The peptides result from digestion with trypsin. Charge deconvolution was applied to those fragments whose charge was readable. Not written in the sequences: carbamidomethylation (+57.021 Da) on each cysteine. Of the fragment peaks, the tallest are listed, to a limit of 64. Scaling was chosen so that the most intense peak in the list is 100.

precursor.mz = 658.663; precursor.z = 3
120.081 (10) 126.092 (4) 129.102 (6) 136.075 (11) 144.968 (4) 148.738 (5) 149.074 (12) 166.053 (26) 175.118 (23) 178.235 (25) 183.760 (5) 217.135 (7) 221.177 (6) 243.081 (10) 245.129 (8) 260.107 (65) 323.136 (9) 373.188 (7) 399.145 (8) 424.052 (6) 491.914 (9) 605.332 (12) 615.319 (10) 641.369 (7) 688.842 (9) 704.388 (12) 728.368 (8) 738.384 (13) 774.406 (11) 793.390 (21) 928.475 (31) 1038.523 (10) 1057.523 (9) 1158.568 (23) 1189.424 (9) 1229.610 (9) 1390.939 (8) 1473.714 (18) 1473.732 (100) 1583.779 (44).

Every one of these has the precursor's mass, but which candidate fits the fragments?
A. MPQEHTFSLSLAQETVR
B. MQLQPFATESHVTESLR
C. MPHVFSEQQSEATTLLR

Result: B, MQLQPFATESHVTESLR. A count of matched b and y ions gives 1 for A, 12 for B and 1 for C.

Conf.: 0.99
Annotated peaks: 120.081 is Imm-F; 175.118 is y1; 243.081 is b2-17; 245.129 is int. PF; 260.107 is b2; 373.188 is b3; 605.332 is y5; 615.319 is y11(2+); 688.842 is y12(2+); 704.388 is y6; 728.368 is y13-18(2+); 928.475 is y8; 1057.523 is y9; 1158.568 is y10; 1229.610 is y11; 1473.732 is y13; 1583.779 is y14-18